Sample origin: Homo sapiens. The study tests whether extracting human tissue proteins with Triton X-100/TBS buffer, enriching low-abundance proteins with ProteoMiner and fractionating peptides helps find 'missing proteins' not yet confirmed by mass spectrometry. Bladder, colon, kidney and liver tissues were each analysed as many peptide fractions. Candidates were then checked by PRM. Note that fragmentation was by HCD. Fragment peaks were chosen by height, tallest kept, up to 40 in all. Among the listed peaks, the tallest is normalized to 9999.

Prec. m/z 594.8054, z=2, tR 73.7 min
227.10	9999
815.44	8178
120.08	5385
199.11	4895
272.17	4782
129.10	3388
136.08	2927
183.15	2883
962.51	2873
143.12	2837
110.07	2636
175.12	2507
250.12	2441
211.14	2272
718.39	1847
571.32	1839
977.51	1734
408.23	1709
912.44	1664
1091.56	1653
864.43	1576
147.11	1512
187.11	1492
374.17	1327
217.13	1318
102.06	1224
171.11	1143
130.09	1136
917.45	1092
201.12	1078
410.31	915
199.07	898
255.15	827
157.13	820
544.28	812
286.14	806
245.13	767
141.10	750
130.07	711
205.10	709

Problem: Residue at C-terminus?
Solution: Arginine, R.

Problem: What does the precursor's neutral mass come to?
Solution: It comes to 1187.596 Da, via (m/z − 1.00728) × 2.

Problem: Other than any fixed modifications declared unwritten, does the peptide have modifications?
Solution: No modifications to list.

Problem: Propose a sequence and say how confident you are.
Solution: PEFPFGLEPR (confidence 99%)

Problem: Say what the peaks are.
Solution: 175.12 [y1 +R], 272.17 [y2 +P], 571.32 [y5 +GLE], 718.39 [y6 +F], 815.44 [y7 +P], 408.23 [y7(2+)], 962.51 [y8 +F], 1091.56 [y9 +E], 227.10 [b2 +PE], 374.17 [b3 +F], 917.45 [b8], 255.15 [y2-NH3], 199.11 [a2], 143.12 [int GL-CO], 171.11 [int GL], 205.10 [int FG], 217.13 [int FP-CO], 245.13 [int FP], 544.28 [int PFGLE], 102.06 [imm E], 120.08 [imm F]

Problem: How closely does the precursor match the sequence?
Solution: Error -1.1 ppm vs. calculated m/z 594.8060.

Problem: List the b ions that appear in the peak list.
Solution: b2, b3 and b8.

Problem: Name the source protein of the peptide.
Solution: Betaine--homocysteine S-methyltransferase 1 (BHMT, Q93088), residues 265 to 274.